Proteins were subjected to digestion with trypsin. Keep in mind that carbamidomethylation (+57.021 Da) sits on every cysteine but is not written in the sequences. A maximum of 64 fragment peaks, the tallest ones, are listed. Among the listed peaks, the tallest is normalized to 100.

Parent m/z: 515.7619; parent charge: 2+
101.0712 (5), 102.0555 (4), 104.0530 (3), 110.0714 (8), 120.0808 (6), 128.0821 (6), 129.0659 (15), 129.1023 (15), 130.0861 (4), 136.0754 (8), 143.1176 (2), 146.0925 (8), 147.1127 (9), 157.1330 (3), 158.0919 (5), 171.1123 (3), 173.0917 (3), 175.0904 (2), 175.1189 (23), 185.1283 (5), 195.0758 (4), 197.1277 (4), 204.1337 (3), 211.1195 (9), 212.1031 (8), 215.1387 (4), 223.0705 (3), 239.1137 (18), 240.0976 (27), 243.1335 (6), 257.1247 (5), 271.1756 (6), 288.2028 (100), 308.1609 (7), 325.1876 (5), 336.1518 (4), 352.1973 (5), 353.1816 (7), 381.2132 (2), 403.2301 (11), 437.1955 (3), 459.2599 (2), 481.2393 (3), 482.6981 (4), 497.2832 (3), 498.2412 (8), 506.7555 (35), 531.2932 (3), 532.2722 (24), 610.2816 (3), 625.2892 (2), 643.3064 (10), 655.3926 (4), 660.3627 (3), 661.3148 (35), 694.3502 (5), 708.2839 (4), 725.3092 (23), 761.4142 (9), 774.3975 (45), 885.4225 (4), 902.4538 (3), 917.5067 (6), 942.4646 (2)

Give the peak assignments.
ion	m/z
y1 +R	175.1189
y2 +L	288.2028
y3 +D	403.2301
y4 +E	532.2722
y5 +E	661.3148
y6 +L	774.3975
y7 +Q	902.4538
b2 +QQ	257.1247
y1-NH3	158.0919
y2-NH3	271.1756
y5-H2O	643.3064
y7-NH3	885.4225
b2-H2O	239.1137
b2-NH3	240.0976
b3-H2O	352.1973
b3-NH3	353.1816
b4-H2O	481.2393
b5-H2O	610.2816
b6-H2O	725.3092
a1	101.0712
p-H2O 2+	506.7555
internal-LE-CO	215.1387
internal-LE	243.1335
Imm-E	102.0555

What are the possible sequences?
1) QQLEEDLR (confident, 99%)

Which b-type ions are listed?
b2.

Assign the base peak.
For m/z 288.2028, the assignment is y2: the last 2 residues (LR), charge 1+.

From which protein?
Voltage-dependent L-type calcium channel subunit alpha-1S (Cacna1s, Q02789), residues 357 to 364.